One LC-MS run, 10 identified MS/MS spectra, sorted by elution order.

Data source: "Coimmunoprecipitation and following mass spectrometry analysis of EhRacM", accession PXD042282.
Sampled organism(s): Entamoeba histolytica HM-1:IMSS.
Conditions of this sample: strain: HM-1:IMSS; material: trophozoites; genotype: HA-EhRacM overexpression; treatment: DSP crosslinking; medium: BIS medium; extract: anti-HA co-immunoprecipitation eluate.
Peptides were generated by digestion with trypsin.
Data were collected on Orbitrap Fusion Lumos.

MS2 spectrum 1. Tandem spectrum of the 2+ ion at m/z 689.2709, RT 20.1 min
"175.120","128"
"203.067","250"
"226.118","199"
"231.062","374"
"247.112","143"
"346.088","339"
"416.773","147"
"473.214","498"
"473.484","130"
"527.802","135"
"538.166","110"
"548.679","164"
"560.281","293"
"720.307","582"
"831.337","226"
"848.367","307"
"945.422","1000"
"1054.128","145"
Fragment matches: y8 at 945.422 | y6 at 720.307 | y8^2 at 473.214 | b2 at 231.062 | b3 at 346.088 | y7 at 848.367 | y5 at 560.281 | a2 at 203.067 | y7-NH3 at 831.337 | int(PQ) at 226.118 | y1 at 175.120
Leading candidate: DDDSPQC[Carbamidomethyl]GEQAR 0.99
Molecular formula: C51H80N18O25S; Monoisotopic mass: 1376.5263 Da; Intensity explained: 81%; Protein match: Uncharacterized protein (EHI_164800, C4M1X3); Organism: Entamoeba histolytica; Observed mass: 1376.527 Da

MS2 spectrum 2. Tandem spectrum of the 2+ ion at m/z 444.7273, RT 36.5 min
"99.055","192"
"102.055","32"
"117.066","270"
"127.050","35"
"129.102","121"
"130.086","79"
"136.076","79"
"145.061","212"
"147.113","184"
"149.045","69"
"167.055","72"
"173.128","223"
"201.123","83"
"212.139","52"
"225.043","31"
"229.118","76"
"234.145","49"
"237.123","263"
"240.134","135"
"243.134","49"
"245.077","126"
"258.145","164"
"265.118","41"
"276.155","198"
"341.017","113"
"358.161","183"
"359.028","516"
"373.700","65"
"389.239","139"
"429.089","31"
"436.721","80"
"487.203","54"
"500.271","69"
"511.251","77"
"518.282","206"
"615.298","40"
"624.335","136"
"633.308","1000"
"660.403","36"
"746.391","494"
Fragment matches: a2 at 237.123 | y1 at 147.113 | y6 at 624.335 | y1-H2O at 129.102 | y1-NH3 at 130.086 | Imm-Y at 136.076 | y5 at 511.251 | y2 at 234.145 | b2 at 265.118
Leading candidate: TYLGGYSK 0.90
Molecular formula: C41H61N9O13; Monoisotopic mass: 887.4389 Da; Intensity explained: 17%; Protein match: Antigenic protein P1 (EHI_015380, P20302); Organism: Entamoeba histolytica; Observed mass: 887.440 Da

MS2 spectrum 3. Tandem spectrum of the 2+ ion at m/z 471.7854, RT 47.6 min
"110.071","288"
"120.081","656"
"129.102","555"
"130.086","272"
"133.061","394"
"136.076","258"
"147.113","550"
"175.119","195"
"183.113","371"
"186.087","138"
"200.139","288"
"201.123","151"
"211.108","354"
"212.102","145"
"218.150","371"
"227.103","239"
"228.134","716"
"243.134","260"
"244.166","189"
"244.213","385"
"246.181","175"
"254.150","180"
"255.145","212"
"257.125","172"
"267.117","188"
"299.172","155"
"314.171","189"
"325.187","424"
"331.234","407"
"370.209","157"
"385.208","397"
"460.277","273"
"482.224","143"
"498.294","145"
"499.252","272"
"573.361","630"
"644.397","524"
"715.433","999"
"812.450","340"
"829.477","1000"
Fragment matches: y8 at 829.477 | y7 at 715.433 | b2 at 228.134 | y5 at 573.361 | y1-H2O at 129.102 | y1 at 147.113 | y6 at 644.397 | y3 at 331.234 | int(AALE) at 385.208 | y2 at 218.150 | b2-NH3 at 211.108 | y8-NH3 at 812.450 | a2 at 200.139 | y4 at 460.277 | y1-NH3 at 130.086 | int(LE) at 243.134 | int(ALE) at 314.171 | int(NAA) at 257.125 | b4 at 370.209 | b3 at 299.172 | y2-NH3 at 201.123 | int(NA) at 186.087
Leading candidate: INAALEIAK 0.99
Molecular formula: C42H75N11O13; Monoisotopic mass: 941.5546 Da; Intensity explained: 65%; Protein match: Filopodin, putative (EHI_167130, C4LYB3); Organism: Entamoeba histolytica; Observed mass: 941.556 Da

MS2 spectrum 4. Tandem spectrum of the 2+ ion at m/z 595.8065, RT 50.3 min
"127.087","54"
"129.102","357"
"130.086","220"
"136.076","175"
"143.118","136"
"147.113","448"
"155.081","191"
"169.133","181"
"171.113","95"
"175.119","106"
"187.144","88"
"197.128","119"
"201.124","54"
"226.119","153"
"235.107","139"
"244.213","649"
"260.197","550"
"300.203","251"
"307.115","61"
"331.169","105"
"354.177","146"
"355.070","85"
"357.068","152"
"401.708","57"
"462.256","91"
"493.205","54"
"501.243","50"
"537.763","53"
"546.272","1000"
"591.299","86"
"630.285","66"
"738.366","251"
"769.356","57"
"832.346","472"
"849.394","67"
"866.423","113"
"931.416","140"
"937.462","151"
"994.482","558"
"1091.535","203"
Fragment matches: y10^2 at 546.272 | y9 at 994.482 | y2 at 260.197 | y1 at 147.113 | y1-H2O at 129.102 | y6 at 738.366 | y1-NH3 at 130.086 | y10 at 1091.535 | int(PG) at 155.081 | a2 at 169.133 | int(PGA) at 226.119 | y8 at 937.462 | int(PGAQ) at 354.177 | b9 at 931.416 | b2 at 197.128 | y7 at 866.423 | y4 at 462.256 | y5 at 591.299 | y7-NH3 at 849.394 | int(PGAQFE) at 630.285 | int(PG-CO) at 127.087 | y10-NH3^2 at 537.763 | int(PGAQF) at 501.243
Leading candidate: VPGAQFESDIK 0.99
Molecular formula: C53H83N13O18; Monoisotopic mass: 1189.5979 Da; Intensity explained: 66%; Protein match: Diaphanous protein, putative (EHI_125300, C4M622); Organism: Entamoeba histolytica; Observed mass: 1189.598 Da

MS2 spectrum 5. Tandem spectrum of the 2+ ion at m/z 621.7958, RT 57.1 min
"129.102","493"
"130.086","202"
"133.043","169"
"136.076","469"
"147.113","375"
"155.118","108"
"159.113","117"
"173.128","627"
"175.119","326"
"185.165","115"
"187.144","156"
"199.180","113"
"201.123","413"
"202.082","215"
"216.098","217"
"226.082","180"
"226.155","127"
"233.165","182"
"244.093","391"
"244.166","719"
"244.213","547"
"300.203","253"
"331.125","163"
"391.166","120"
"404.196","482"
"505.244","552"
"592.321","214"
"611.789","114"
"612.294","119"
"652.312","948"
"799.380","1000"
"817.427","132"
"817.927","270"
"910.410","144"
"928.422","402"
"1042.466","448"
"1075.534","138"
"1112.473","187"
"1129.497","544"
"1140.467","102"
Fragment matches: y6 at 799.380 | y5 at 652.312 | y2 at 244.166 | a2 at 173.128 | y4 at 505.244 | y9 at 1129.497 | y1-H2O at 129.102 | y3 at 404.196 | y8 at 1042.466 | b2 at 201.123 | y7 at 928.422 | int(NE) at 244.093 | y1 at 147.113 | int(NE-CO) at 216.098 | int(SN) at 202.082 | y1-NH3 at 130.086 | y9-NH3 at 1112.473 | int(NE-H2O) at 226.082 | Imm-C(cam) at 133.043 | int(SNE) at 331.125 | y7-H2O at 910.410 | y2-H2O at 226.155
Leading candidate: LSNEFFTC[Carbamidomethyl]PK 0.99
Molecular formula: C56H83N13O17S; Monoisotopic mass: 1241.5751 Da; Intensity explained: 71%; Protein match: Protein SCAI (EHI_186790, C4LVP6); Organism: Entamoeba histolytica; Observed mass: 1241.577 Da

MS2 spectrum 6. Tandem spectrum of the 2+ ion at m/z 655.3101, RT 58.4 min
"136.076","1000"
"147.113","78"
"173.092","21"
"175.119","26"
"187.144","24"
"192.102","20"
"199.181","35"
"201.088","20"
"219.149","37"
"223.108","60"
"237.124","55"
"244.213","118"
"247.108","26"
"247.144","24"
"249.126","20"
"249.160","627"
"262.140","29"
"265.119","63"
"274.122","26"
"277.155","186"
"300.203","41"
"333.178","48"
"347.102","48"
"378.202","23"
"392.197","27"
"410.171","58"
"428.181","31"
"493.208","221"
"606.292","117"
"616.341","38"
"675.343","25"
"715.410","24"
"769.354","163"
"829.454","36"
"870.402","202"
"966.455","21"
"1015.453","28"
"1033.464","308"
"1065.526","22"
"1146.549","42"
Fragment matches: Imm-Y at 136.076 | a2 at 249.160 | y8 at 1033.464 | y4 at 493.208 | y7 at 870.402 | b2 at 277.155 | y6 at 769.354 | y5 at 606.292 | y1 at 147.113 | int(YT) at 265.119 | int(YTY-H2O) at 410.171 | int(YT-CO) at 237.124 | int(C[Carbamidomethyl]AD) at 347.102 | y3 at 333.178 | y9 at 1146.549 | int(YTY) at 428.181 | y2 at 262.140 | y8-H2O at 1015.453 | int(YT-H2O) at 247.108 | int(IC[Carbamidomethyl]) at 274.122 | int(LYT) at 378.202
Leading candidate: YLYTYIC[Carbamidomethyl]ADK 0.99
Molecular formula: C61H88N12O18S; Monoisotopic mass: 1308.6060 Da; Intensity explained: 84%; Observed mass: 1308.606 Da

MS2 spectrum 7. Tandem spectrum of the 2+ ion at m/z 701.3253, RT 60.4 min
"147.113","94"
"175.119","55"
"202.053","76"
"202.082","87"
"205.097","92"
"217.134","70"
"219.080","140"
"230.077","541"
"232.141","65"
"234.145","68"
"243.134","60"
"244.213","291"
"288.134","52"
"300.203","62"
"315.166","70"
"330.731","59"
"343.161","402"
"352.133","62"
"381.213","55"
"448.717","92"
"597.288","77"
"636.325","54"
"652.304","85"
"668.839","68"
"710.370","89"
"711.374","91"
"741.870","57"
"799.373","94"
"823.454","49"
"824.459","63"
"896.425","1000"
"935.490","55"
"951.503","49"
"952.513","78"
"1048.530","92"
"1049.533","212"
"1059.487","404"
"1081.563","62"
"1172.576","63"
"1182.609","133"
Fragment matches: y7 at 896.425 | b2 at 230.077 | y8 at 1059.487 | b3 at 343.161 | y6 at 799.373 | y7^2 at 448.717 | a2 at 202.082 | y5 at 652.304 | a3 at 315.166 | y2 at 232.141 | y9 at 1172.576 | y1 at 175.119
Leading candidate: NDIYPFYQEGR 0.99
Molecular formula: C64H88N16O20; Monoisotopic mass: 1400.6361 Da; Intensity explained: 55%; Protein match: Zn-dependent peptidase, putative (EHI_124430, C4LZH9); Organism: Entamoeba histolytica; Observed mass: 1400.636 Da
Further peaks fit a co-eluting peptide: AM[Oxidation]TEQILTDFSK (2+, m/z 700.34): y1 at 147.113 | b2 at 219.080 | y2 at 234.145 | y3 at 381.213 | y5 at 597.288 | y6 at 710.370 | y7 at 823.454

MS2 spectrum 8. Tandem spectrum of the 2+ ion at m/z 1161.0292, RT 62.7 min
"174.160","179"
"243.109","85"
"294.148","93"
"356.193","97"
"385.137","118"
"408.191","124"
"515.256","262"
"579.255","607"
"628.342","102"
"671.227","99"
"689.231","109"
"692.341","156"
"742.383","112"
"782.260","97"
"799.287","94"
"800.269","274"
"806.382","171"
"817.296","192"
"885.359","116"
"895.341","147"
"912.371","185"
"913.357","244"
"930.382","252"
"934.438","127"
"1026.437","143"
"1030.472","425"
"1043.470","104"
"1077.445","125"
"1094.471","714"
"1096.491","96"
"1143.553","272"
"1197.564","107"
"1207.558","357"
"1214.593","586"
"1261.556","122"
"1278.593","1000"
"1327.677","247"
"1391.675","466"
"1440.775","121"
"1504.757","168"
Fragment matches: y11 at 1278.593 | y9 at 1094.471 | y5 at 579.255 | y11-CH4SO at 1214.593 | y12 at 1391.675 | y9-CH4SO at 1030.472 | y10 at 1207.558 | b8-NH3 at 800.269 | y10-CH4SO at 1143.553 | y5-CH4SO at 515.256 | b9 at 930.382 | y12-CH4SO at 1327.677 | b9-NH3 at 913.357 | b8 at 817.296 | b9-H2O at 912.371 | y7 at 806.382 | y13 at 1504.757 | y6 at 692.341 | b10-NH3 at 1026.437 | y8 at 934.438 | y9-NH3 at 1077.445 | y3 at 408.191 | y11-NH3 at 1261.556 | b4-H2O at 385.137 | y7-CH4SO at 742.383 | b7 at 689.231 | b10 at 1043.470 | y6-CH4SO at 628.342 | b7-H2O at 671.227 | int(NQL) at 356.193 | b11-H2O at 1096.491 | b8-H2O at 799.287 | y2 at 294.148 | int(NQ) at 243.109
Leading candidate: GDTEGDNQLIAIC[Carbamidomethyl]QNIGNNM[Oxidation]K 0.99
Molecular formula: C92H153N29O37S2; Monoisotopic mass: 2320.0424 Da; Intensity explained: 92%; Protein match: Uncharacterized protein (EHI_083620, C4M946); Organism: Entamoeba histolytica; Observed mass: 2320.044 Da

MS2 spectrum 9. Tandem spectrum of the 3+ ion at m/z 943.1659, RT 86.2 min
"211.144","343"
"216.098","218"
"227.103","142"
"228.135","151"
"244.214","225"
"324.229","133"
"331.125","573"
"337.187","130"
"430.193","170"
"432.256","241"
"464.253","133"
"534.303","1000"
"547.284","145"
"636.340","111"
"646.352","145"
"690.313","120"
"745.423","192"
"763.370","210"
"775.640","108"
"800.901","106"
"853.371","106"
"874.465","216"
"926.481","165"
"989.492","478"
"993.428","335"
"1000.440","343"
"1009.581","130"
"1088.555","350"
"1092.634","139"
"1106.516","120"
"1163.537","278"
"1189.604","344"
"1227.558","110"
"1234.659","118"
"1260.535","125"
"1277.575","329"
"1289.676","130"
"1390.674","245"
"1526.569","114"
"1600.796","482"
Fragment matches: b3 at 331.125 | y9 at 989.492 | y10 at 1088.555 | y11 at 1189.604 | y4 at 432.256 | b2 at 216.098 | y8 at 874.465 | y7 at 745.423 | b4 at 430.193 | y5 at 547.284 | y6 at 646.352 | int(PLI) at 324.229
Leading candidate: TNDVPLIVKDTELTVTVDEVVDGTVR 0.90
Molecular formula: C122H207N31O45; Monoisotopic mass: 2826.4862 Da; Intensity explained: 35%; Observed mass: 2826.476 Da

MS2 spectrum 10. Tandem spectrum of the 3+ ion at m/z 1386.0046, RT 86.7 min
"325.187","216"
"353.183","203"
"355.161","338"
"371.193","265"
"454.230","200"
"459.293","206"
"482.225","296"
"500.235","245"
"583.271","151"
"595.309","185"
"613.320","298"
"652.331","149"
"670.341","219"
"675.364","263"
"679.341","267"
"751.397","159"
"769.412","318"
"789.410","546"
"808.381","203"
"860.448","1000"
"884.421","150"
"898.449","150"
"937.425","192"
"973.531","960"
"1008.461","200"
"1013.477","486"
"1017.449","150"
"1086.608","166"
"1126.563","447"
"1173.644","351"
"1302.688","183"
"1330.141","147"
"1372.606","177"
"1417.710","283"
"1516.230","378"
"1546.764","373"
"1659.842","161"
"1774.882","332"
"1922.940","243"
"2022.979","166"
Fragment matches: y8 at 860.448 | y9 at 973.531 | y7 at 789.410 | b9 at 1013.477 | b10 at 1126.563 | y14 at 1546.764 | y11 at 1173.644 | int(PEQ) at 355.161 | y16 at 1774.882 | b7 at 769.412 | b5 at 613.320 | b4-H2O at 482.225 | y13 at 1417.710 | int(PEQPQV) at 679.341 | b3 at 371.193 | y6 at 675.364 | b4 at 500.235 | b6 at 670.341 | int(PQV) at 325.187 | y4 at 459.293 | b3-H2O at 353.183 | int(PQVE) at 454.230 | b5-H2O at 595.309 | y12 at 1302.688 | y10 at 1086.608 | y18 at 2022.979 | y15 at 1659.842 | b7-H2O at 751.397 | int(PQVEE) at 583.271 | b8 at 898.449 | b6-H2O at 652.331 | y24-NH3^2 at 1330.141
Leading candidate: ELQELGVEDIPEQPQVEEATFDIEDESIIANSEQALK 0.99
Molecular formula: C179H283N43O70; Monoisotopic mass: 4154.9907 Da; Intensity explained: 85%; Protein match: Uncharacterized protein (EHI_083620, C4M946); Organism: Entamoeba histolytica; Observed mass: 4154.992 Da